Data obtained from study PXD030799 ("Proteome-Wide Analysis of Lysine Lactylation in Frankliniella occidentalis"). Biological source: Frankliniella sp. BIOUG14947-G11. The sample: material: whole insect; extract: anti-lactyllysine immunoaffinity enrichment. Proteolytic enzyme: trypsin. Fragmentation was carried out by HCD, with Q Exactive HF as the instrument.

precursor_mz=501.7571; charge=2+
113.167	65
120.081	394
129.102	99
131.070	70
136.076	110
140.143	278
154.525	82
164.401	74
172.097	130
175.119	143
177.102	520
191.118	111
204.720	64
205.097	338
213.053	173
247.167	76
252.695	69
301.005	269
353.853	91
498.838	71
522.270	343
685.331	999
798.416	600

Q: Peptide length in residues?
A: A total of 7 residues.

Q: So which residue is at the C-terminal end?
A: Arginine, symbol R.

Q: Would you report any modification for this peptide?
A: Yes. Modification(s): lactylation on K5 and oxidation on M6.

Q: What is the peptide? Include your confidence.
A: GFLYK(lac)M(ox)R (90%)

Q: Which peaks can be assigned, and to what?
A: 120.081 [imm. F], 136.076 [imm. Y], 175.119 [y1], 177.102 [a2], 205.097 [b2], 522.270 [y3], 685.331 [y4], 798.416 [y5]

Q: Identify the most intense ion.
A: That peak, m/z 685.331, is y4: the last 4 residues (YKMR), charge 1+.

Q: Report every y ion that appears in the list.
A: y1, y3, y4 and y5.

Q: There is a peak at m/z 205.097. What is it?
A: At m/z 205.097: b2, corresponding to the first 2 residues (GF), charge 1+.